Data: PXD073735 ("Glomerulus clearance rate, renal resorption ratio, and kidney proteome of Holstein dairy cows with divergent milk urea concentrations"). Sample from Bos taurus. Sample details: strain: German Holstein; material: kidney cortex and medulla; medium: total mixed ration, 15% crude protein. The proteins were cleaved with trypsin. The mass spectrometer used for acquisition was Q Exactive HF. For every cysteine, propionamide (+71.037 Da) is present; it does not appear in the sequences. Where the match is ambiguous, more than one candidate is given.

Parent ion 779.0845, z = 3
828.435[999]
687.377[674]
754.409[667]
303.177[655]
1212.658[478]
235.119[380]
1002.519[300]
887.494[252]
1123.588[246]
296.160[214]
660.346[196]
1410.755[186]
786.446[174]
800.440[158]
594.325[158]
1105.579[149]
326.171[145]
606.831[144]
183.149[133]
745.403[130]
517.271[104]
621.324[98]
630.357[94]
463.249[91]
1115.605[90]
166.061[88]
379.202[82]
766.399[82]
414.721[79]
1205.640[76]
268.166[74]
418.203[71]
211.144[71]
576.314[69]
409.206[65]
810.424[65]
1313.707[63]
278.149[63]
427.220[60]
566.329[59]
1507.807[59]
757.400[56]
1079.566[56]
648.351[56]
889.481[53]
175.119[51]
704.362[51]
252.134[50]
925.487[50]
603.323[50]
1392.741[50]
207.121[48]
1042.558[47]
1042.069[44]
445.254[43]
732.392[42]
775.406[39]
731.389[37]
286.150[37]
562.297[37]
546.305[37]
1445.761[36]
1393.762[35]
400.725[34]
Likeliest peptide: PHPLTGGPAPPTPLDTVGLVDQR [secure, 99%]
Elemental formula: C104H167N29O32 | Theoretical neutral mass: 2334.2332 Da | Explained intensity: 89% | Cleavages seen: 20 of 22 | Protein: Solute carrier family 34 member 3 (SLC34A3, G3MXY5) | Residues: 2-24 | Organism: Bos taurus | Observed mass: 2334.232 Da | Order not shown by the fragments: P1-H2, P3-L4
Fragment assignments:
- y1+, 175.119
- internal PL-CO, 183.149
- a2+, 207.121
- internal PL, 211.144
- b2+, 235.119
- internal PPT-H2O, 278.149
- y2-NH3+, 286.150
- internal PPT, 296.160
- y2+, 303.177
- internal PLD, 326.171
- b8++, 379.202
- b9++, 414.721
- y3+, 418.203
- internal TPLD, 427.220
- b4+, 445.254
- b10++, 463.249
- y4+, 517.271
- b5+, 546.305
- b12++, 562.297
- b6+, 603.323
- y11++, 606.831
- internal PPTPLD, 621.324
- y5+, 630.357
- y12-H2O++, 648.351
- b7+, 660.346
- y6+, 687.377
- y14-H2O++, 745.403
- y14++, 754.409
- b8+, 757.400
- b16-H2O++, 766.399
- b16++, 775.406
- y7+, 786.446
- a9+, 800.440
- b9-H2O+, 810.424
- b9+, 828.435
- y8+, 887.494
- b10+, 925.487
- y9+, 1002.519
- y21-H2O++, 1042.069
- y21-NH3++, 1042.558
- b12-H2O+, 1105.579
- y10+, 1115.605
- b12+, 1123.588
- y11+, 1212.658
- y12+, 1313.707
- y13-H2O+, 1392.741
- y13+, 1410.755
- y14+, 1507.807